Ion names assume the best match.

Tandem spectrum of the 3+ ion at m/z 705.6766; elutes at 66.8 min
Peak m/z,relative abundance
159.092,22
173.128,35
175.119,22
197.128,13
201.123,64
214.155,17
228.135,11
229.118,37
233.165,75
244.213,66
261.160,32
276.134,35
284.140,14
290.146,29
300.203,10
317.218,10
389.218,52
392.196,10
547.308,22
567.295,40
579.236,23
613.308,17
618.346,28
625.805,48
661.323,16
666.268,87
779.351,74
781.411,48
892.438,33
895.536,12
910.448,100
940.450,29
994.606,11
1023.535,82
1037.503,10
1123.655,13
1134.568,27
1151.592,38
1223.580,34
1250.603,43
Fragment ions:
159.092,W immonium
173.128,a2+
175.119,y1+
201.123,b2+
290.146,y2+
579.236,y5+
613.308,b5+
666.268,y6+
779.351,y7+
892.438,y8+
940.450,b8+
1037.503,b9+
1223.580,b10+
Top hit: TVQFHPTEPWIISSSDDR (confident, 99%)
Molecular formula: C94H139N25O31
Calculated mass: 2114.0069 Da
Precursor error: +0.5 ppm
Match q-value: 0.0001
Organism: Entamoeba histolytica
Order not shown by the fragments: T1-V2, Q3-H5, P6-E8, S14-D16

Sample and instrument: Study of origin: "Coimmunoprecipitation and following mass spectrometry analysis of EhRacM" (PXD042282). This one is from Entamoeba histolytica HM-1:IMSS. Recorded for this sample: strain: HM-1:IMSS; material: trophozoites; genotype: empty vector (pEhEx-HA mock); treatment: DSP crosslinking; medium: BIS medium; extract: anti-HA co-immunoprecipitation eluate. Enzymatic digestion was performed using trypsin. Mass spectrometer used: Orbitrap Fusion Lumos.